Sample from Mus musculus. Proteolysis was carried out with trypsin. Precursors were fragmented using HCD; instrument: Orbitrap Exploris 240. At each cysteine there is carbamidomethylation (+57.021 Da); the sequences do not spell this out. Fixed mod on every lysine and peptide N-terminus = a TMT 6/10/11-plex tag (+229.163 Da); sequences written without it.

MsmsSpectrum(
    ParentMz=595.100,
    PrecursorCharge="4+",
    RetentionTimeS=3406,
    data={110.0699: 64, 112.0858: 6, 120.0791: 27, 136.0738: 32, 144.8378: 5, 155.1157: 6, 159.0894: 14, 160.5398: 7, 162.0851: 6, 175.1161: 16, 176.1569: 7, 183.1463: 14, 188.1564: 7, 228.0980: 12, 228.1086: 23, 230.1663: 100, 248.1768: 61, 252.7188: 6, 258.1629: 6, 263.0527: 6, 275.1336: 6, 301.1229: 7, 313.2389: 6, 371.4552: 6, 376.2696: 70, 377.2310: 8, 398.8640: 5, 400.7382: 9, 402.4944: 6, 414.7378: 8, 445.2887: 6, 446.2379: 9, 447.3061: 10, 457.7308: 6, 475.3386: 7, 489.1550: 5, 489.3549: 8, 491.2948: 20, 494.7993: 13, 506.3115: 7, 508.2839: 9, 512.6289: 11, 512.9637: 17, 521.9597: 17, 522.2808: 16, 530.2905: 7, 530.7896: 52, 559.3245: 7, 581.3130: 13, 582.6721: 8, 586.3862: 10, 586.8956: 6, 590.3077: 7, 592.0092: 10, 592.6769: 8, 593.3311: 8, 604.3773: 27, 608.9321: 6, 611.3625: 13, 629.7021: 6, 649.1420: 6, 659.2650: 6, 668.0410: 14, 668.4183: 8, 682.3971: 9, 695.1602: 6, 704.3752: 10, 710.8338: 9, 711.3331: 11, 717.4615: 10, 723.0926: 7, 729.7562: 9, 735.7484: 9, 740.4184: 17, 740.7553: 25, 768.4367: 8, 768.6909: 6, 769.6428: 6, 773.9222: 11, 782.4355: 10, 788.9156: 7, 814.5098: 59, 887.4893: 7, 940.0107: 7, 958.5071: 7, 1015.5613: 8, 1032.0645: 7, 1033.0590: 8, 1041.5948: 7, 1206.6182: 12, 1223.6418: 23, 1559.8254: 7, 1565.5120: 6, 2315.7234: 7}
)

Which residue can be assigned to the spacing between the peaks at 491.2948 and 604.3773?
The spacing of 113.0825 matches leucine or isoleucine (L/I), whose residue mass is 113.0841.

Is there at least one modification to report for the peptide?
None to report.

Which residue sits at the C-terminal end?
Lysine, symbol K.

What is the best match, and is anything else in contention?
LREAESQYKPLLDK
Posterior probability: 99%

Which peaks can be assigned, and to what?
112.0858 imm(R-NH3); 136.0738 imm(Y); 230.1663 tag ion; 376.2696 y1; 414.7378 b5²⁺; 491.2948 y2; 521.9597 b9³⁺; 522.2808 b7²⁺; 586.3862 y6²⁺; 592.0092 b11³⁺; 604.3773 y3; 611.3625 b3-NH3; 629.7021 b12³⁺; 668.0410 b13³⁺; 682.3971 b4-NH3; 717.4615 y4; 773.9222 b9-NH3²⁺; 782.4355 b9²⁺; 814.5098 y5; 940.0107 y12²⁺; 1206.6182 b8

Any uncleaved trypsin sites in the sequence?
Yes, 1; the enzyme did not cut after R2.

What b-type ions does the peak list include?
b5, b7, b8, b9, b11, b12 and b13.

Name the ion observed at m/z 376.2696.
The signal at m/z 376.2696 corresponds to y1, namely the last residue (K), charge 1+.

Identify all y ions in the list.
y1, y2, y3, y4, y5, y6 and y12.